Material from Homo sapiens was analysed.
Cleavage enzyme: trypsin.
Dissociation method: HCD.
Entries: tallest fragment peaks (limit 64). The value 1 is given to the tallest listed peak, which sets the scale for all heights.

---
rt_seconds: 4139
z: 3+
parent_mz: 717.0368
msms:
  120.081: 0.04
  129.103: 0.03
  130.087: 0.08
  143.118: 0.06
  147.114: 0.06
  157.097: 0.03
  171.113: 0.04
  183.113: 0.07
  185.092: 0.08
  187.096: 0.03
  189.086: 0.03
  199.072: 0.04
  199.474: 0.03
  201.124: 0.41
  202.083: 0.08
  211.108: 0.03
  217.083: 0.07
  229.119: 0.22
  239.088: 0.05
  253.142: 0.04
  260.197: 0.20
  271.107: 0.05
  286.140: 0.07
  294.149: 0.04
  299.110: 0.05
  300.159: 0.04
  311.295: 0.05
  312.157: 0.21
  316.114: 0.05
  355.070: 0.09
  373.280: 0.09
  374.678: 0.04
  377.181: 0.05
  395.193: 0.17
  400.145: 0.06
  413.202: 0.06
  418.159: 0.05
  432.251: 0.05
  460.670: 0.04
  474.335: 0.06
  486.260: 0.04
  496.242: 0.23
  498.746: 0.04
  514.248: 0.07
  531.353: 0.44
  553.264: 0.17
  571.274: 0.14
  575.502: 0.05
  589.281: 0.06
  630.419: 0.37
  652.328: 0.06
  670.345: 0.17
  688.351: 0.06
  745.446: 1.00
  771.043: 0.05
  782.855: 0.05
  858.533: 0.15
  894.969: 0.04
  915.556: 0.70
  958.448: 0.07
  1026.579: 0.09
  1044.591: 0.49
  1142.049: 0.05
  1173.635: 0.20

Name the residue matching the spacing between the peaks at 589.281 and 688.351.
Here the gap is 99.070, a match for valine (V) with its residue mass of 99.068.

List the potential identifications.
{"EVTTTGVSNSEEGIDVGTLLK": "99%"}

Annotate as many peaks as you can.
129.103  y1-H2O
130.087  y1-NH3
143.118  GI-CO internal
147.114  y1
157.097  GV internal
171.113  GI internal
189.086  SE-CO internal
199.072  SE-H2O internal
201.124  a2
202.083  SN internal
211.108  b2-H2O
217.083  SE internal
229.119  b2
260.197  y2
286.140  GID internal
312.157  b3-H2O
316.114  EEG internal
373.280  y3
413.202  b4-H2O
418.159  SNSE internal
474.335  y4
514.248  b5-H2O
531.353  y5
571.274  b6-H2O
589.281  b6
630.419  y6
670.345  b7-H2O
688.351  b7
745.446  y7
858.533  y8
915.556  y9
958.448  b10-H2O
1026.579  y10-H2O
1044.591  y10
1173.635  y11

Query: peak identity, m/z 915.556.
Assignment for m/z 915.556: y9, i.e. the last 9 residues (GIDVGTLLK), charge 1+.